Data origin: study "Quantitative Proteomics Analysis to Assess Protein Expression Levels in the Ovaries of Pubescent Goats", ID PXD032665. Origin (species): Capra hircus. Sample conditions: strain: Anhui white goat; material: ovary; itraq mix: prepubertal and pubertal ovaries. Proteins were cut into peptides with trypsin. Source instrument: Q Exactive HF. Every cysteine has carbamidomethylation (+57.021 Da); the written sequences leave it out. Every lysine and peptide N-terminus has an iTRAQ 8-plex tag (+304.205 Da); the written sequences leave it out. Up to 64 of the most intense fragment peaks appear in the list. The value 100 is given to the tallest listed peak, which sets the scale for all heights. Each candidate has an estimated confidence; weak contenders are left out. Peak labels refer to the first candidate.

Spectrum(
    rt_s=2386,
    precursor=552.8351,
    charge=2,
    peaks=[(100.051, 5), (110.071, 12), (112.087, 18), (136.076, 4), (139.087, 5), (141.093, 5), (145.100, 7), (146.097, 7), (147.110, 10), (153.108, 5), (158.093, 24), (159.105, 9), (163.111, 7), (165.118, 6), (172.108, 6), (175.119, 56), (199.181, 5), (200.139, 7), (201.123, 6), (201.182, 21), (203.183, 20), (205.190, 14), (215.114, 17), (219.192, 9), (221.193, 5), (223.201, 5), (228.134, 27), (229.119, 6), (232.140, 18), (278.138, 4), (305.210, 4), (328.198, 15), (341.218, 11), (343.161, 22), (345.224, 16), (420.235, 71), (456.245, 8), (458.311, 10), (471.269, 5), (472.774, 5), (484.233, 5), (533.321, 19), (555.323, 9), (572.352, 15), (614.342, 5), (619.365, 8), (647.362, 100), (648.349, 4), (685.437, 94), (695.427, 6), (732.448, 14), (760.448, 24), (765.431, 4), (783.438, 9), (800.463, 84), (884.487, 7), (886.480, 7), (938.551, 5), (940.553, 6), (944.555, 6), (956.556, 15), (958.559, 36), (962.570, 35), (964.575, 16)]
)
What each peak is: 175.119 is y1 +R, 232.140 is y2 +G, 345.224 is y3 +L, 458.311 is y4 +I, 572.352 is y5 +N, 685.437 is y6 +L, 420.235 is b1 +D, 533.321 is b2 +L, 647.362 is b3 +N, 760.448 is b4 +I, 158.093 is y1-NH3, 215.114 is y2-NH3, 328.198 is y3-NH3, 555.323 is y5-NH3, 619.365 is a3, 200.139 is int(LN-CO), 228.134 is int(LN), 341.218 is int(LNI), 112.087 is immonium R-NH3, 305.210 is intact tag
Suggested sequence: DLNILGR
How sure: about even
Other possibilities: DLNLLGR - about even